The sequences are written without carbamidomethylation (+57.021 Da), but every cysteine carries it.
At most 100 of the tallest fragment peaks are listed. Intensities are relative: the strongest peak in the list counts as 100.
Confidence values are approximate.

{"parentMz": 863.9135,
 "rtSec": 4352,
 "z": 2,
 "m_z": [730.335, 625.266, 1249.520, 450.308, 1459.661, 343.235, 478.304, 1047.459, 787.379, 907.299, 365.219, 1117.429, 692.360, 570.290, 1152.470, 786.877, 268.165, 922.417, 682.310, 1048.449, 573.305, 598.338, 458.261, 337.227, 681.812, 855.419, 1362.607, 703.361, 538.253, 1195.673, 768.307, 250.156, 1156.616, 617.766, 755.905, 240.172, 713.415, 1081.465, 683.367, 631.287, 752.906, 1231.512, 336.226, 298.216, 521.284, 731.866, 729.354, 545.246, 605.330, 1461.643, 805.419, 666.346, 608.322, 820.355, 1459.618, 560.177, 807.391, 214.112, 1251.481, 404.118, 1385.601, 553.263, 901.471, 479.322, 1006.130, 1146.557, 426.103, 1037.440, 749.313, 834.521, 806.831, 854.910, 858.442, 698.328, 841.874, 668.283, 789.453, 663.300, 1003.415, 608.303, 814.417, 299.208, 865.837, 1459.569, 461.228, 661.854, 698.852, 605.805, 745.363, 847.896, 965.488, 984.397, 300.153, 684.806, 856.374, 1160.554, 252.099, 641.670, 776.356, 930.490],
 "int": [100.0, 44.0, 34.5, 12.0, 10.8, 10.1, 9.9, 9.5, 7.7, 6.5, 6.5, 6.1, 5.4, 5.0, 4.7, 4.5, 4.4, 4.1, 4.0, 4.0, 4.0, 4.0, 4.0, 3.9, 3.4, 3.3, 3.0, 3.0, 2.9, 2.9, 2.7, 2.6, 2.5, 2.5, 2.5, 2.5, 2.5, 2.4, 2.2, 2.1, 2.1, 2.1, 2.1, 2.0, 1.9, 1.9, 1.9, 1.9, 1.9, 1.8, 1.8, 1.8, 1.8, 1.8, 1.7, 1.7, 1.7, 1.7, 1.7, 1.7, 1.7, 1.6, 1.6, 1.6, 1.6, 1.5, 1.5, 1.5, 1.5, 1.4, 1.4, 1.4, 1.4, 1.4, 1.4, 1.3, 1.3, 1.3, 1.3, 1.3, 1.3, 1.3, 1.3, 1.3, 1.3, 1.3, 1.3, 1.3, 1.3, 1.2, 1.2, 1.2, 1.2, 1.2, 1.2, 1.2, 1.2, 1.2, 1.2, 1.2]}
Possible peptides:
1. GPIPLPDDDDSFDPVK (almost certain, 99%)
Chemical formula: C77H115N17O28 | Calculated mass: 1725.8097 Da | Mass error: +1.6 ppm | Backbone bonds with an ion: 12 of 15 | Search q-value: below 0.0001 | Order not fixed by the main ion series: G1-P2, P14-K16
Annotation: a3 = 240.172, b3-H2O = 250.156, b3 = 268.165, y3 = 343.235, b4 = 365.219, a5 = 450.308, y4 = 458.261, b5 = 478.304, int(PLPDD) = 538.253, y5 = 605.330, y11++ = 625.266, y12++ = 681.812, y12++ 13C = 682.310, y6 = 692.360, y13++ = 730.335, y14++ = 786.877, y14++ 13C = 787.379, b8 = 805.419, y7 = 807.391, precursor-H2O++ = 854.910, y8 = 922.417, y9 = 1037.440, y10 = 1152.470, y11-H2O = 1231.512, y11 = 1249.520, y12 = 1362.607, y13 = 1459.661

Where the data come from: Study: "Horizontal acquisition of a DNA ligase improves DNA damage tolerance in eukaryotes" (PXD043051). Sampled organism(s): Adineta vaga. The sample: material: whole animal soluble protein extract. Enzymatic digestion was performed using trypsin. For these measurements the instrument was timsTOF Pro.